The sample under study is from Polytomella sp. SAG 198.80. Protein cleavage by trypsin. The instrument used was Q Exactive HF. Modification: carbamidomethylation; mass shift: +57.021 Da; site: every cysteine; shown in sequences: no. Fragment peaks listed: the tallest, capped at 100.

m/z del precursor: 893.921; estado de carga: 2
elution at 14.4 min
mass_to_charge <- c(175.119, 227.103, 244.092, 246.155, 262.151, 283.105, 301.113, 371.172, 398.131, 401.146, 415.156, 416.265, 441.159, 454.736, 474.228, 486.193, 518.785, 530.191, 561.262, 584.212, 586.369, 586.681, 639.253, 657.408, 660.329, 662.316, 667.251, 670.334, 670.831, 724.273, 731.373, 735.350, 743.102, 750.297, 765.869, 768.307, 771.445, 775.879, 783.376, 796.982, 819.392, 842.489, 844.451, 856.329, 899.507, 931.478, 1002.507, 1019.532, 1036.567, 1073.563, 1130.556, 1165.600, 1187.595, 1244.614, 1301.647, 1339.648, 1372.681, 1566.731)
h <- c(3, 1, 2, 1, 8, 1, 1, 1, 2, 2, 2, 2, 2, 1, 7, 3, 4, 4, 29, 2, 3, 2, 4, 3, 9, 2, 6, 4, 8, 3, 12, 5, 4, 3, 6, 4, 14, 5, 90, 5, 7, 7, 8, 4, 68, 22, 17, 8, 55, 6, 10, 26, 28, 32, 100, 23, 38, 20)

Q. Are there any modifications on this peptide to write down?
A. None to report.

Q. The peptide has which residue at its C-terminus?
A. R (arginine).

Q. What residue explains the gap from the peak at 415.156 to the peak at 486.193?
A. That is a gap of 71.037, so it matches alanine (A) (residue mass 71.037).

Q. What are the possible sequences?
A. DQGNAGGGGAASLAVSPDSR
Posterior probability: 0.99
Could also be: -

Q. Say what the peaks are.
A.
m/z 175.12: y1
m/z 262.15: y2
m/z 474.23: y4
m/z 561.26: y5
m/z 660.33: y6
m/z 731.37: y7
m/z 844.45: y8
m/z 931.48: y9
m/z 1002.51: y10
m/z 1073.56: y11
m/z 1187.60: y13
m/z 1244.61: y14
m/z 1301.65: y15
m/z 1372.68: y16
m/z 244.09: b2
m/z 301.11: b3
m/z 415.16: b4
m/z 486.19: b5
m/z 735.35: y17-NH3²⁺
m/z 283.11: b3-H2O
m/z 398.13: b4-NH3
m/z 639.25: b8-H2O

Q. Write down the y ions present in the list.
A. y1, y2, y4, y5, y6, y7, y8, y9, y10, y11, y13, y14, y15 and y16.